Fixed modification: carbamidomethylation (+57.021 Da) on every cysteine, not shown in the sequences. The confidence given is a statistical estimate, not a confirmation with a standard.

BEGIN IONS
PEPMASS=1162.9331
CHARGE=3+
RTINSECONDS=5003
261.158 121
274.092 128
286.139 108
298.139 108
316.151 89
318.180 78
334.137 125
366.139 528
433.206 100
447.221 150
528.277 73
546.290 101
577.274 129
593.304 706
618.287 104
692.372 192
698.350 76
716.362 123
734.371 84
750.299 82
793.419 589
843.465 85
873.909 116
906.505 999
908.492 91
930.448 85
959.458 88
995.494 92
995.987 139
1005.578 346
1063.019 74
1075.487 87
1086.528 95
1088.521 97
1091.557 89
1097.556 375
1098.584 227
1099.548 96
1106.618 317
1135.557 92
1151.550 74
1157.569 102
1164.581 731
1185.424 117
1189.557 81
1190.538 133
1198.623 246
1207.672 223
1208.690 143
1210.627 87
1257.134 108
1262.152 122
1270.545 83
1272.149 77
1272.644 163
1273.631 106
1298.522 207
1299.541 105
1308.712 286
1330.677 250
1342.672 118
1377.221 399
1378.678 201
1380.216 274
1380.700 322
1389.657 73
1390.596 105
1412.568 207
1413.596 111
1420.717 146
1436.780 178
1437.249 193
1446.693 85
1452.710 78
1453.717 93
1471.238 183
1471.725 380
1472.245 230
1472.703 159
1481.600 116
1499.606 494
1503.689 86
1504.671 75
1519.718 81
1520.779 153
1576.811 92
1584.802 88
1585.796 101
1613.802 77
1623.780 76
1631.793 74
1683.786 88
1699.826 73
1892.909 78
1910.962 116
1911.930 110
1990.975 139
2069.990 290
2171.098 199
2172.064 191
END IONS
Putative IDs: {"LFGEVTSPLFPKPYPNN(deam)FETTTVITVPTGYR": "likely", "LFGEVTSPLFPKPYPN(deam)NFETTTVITVPTGYR": "long shot"}
Taxon: Homo sapiens
Fragment assignments for the first candidate: 261.158: b2 | 286.139: internal GEV | 318.180: b3 | 334.137: internal FGE | 433.206: internal FGEV | 447.221: b4 | 528.277: b5-H2O | 546.290: b5 | 593.304: y5 | 692.372: y6 | 716.362: b7-H2O | 734.371: b7 | 793.419: y7 | 906.505: y8 | 1005.578: y9 | 1091.557: b10 | 1106.618: y10 | 1198.623: y21²⁺ | 1207.672: y11 | 1272.149: y22²⁺ | 1272.644: y22²⁺ 13C | 1308.712: y12 | 1377.221: y24²⁺ | 1420.717: y25²⁺ | 1471.238: y26²⁺ | 1520.779: y27²⁺ | 1576.811: b14 | 1584.802: y14 | 1585.796: y14 13C | 1613.802: y29²⁺ | 1699.826: y15 | 1892.909: y17-H2O | 1910.962: y17 | 2171.098: y19

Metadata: The sample was taken from Homo sapiens. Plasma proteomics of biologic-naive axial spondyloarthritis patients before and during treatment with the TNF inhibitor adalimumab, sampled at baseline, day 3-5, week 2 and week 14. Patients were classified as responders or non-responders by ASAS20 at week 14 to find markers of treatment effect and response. Recorded for this sample: material: depleted plasma; treatment: adalimumab; clinical group: axial spondyloarthritis, non-responder. Proteins were cut into peptides with trypsin. MS used: Q Exactive HF.